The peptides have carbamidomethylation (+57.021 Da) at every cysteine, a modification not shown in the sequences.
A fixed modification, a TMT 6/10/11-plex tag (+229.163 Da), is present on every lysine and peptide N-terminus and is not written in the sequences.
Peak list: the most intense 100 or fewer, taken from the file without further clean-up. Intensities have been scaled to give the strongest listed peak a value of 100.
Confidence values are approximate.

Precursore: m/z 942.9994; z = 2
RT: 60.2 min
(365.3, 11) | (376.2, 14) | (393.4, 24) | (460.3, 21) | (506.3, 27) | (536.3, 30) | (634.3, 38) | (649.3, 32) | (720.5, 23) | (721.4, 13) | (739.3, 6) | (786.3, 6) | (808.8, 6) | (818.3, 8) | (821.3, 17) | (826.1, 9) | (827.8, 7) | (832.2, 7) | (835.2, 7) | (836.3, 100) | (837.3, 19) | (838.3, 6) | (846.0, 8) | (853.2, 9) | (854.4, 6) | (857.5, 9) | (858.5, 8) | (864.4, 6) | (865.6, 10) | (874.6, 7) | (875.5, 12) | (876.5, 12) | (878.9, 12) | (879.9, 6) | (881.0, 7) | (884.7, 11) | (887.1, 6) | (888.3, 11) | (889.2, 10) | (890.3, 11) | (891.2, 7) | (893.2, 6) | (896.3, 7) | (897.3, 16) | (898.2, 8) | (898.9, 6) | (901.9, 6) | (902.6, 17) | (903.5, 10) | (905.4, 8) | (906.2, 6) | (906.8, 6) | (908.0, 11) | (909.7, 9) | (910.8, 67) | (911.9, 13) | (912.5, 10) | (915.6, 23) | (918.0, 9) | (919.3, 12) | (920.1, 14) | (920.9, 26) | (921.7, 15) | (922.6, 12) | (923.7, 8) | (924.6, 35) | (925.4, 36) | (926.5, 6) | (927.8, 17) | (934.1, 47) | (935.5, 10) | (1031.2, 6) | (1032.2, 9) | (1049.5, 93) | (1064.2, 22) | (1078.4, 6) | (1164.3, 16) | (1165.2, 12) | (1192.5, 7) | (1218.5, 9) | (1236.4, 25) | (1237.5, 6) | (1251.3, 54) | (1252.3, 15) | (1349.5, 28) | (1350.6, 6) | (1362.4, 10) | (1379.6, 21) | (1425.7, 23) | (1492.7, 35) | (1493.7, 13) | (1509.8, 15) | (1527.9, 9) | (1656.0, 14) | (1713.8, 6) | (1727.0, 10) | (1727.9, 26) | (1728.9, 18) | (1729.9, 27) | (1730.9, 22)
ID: YLQSDNNTALCK, probability 99%
Modified residues: only the fixed ones
Monoisotopic mass: 1883.9817 Da
Precursor mass error: +1.4 ppm
Explained intensity: 44%
Bonds covered: 11 of 11
Order not shown by the fragments: none
Ion assignments:
| m/z | ion |
|---|---|
| 836.3 | b5 |
| 1049.5 | y7 |
| 1251.3 | y9 |
| 934.1 | parent-H2O²⁺ |
| 634.3 | b3 |
| 1492.7 | y11 |
| 649.3 | y3 |
| 536.3 | y2 |
| 1349.5 | b10 |
| 506.3 | b2 |
| 1236.4 | b9 |
| 720.5 | y4 |
| 1379.6 | y10 |
| 837.3 | b5 iso1 |
| 821.3 | y5 |
| 1164.3 | y8 |
| 1252.3 | y9 iso1 |
| 1509.8 | b11 |
| 376.2 | y1 |
| 1493.7 | y11 iso1 |
| 1165.2 | y8 iso1 |
| 365.3 | a1 |
| 935.5 | y6 |
| 1218.5 | b9-H2O |
| 818.3 | b5-H2O |
| 1350.6 | b10 iso1 |
| 1237.5 | b9 iso1 |

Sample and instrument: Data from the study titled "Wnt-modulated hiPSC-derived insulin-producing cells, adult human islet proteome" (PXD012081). Taxonomy: Homo sapiens. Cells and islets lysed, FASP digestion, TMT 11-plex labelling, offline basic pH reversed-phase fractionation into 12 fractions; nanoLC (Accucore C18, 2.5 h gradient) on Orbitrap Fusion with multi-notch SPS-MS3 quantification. The protease used was trypsin. Spectra were recorded on Orbitrap Fusion using CID fragmentation. Expect fragment mass errors of up to 0.5 m/z.